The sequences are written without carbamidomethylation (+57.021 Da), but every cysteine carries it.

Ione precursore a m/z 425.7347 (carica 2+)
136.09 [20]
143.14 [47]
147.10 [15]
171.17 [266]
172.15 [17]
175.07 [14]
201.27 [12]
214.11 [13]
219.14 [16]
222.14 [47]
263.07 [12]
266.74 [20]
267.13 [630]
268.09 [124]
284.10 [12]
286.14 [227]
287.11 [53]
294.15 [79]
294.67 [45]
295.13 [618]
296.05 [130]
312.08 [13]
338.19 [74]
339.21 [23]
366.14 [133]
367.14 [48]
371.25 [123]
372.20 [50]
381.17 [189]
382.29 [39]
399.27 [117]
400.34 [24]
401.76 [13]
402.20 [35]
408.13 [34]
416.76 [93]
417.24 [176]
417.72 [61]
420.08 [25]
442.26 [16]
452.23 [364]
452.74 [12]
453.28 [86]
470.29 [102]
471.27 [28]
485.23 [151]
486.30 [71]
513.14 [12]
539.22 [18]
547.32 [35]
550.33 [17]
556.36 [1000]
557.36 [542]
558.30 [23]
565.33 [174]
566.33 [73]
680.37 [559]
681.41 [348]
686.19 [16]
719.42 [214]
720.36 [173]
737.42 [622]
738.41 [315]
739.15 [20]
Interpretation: LGDLASFK
Confidence: near certain, 99%
Not ruled out: none
Elemental formula: C39H63N9O12
Calculated mass: 849.4596 Da
Error: -5.6 ppm
Explained intensity: 43%
Cleavages seen: 7 of 7
Protein: PCI domain-containing protein (AB1Y20_001067, A0AB34K766)
Protein positions: 329-336
Observed mass: 849.455 Da
Residues the ladder does not order: none
Annotated peaks: 147.10 y1, 294.15 y2, 381.17 y3, 452.23 y4, 565.33 y5, 680.37 y6, 737.42 y7, 171.17 b2, 286.14 b3, 399.27 b4, 470.29 b5, 547.32 y5-H2O, 719.42 y7-H2O, 143.14 a2, 371.25 a4, 416.76 p-H2O 2+, 382.29 y3 13C, 400.34 b4 13C, 471.27 b5 13C, 566.33 y5 13C, 738.41 y7 13C

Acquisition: Species sampled: Prymnesium parvum. Bottom-up label-free proteomics of the haptophyte alga Prymnesium parvum strain 12B1, aimed at finding tryptic peptides that confirm expression of the putative giant PKZILLA polyketide synthase proteins. One cell pellet was digested and injected three times as technical replicates. Experimental condition: strain: 12B1; material: lyophilized cell pellet; extract: tryptic peptides (urea/SDS lysate). Protein cleavage by trypsin. Instrument used: Orbitrap Fusion. Fragmentation used: CID. Fragment tolerance: 0.5 m/z.